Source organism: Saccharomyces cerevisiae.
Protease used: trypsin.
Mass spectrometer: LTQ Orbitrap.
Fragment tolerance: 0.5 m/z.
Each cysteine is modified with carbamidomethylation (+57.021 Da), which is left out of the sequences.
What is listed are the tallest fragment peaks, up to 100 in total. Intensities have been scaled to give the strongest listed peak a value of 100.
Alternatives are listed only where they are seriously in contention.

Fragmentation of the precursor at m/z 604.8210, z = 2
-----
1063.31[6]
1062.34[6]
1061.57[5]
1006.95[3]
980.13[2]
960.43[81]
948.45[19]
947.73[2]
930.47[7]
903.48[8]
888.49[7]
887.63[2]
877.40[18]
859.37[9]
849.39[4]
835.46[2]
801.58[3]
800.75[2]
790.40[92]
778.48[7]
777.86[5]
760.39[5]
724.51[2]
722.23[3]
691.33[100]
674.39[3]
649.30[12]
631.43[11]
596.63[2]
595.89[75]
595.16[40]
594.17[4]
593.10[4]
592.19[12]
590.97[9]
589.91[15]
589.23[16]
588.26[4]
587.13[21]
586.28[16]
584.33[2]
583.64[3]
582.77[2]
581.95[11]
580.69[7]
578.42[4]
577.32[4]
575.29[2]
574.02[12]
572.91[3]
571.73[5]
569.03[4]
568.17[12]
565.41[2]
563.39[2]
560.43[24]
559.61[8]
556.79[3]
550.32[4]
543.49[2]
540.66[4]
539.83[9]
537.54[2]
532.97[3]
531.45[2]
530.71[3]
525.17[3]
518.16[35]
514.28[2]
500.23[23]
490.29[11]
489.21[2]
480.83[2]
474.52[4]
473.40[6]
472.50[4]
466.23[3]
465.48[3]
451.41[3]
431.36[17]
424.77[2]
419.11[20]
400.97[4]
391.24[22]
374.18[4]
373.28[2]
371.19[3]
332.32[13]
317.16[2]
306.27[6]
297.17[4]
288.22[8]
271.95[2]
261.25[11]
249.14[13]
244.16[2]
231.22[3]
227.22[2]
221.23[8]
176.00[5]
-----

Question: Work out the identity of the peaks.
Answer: 221.23 -> a2 | 231.22 -> b2-H2O | 244.16 -> y2-NH3 | 249.14 -> b2 | 261.25 -> y2 | 288.22 -> b3-H2O | 306.27 -> b3 | 332.32 -> y3 | 391.24 -> a4 | 419.11 -> b4 | 431.36 -> y4 | 490.29 -> a5 | 500.23 -> b5-H2O | 518.16 -> b5 | 560.43 -> y5 | 595.89 -> parent-H2O^2+ | 631.43 -> b6-H2O | 649.30 -> b6 | 674.39 -> y6-NH3 | 691.33 -> y6 | 760.39 -> b7-H2O | 778.48 -> b7 | 790.40 -> y7 | 859.37 -> b8-H2O | 877.40 -> b8 | 903.48 -> y8 | 930.47 -> b9-H2O | 948.45 -> b9 | 960.43 -> y9 | 1061.57 -> y10

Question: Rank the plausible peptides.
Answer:
1. FTGLVMEVANK | confident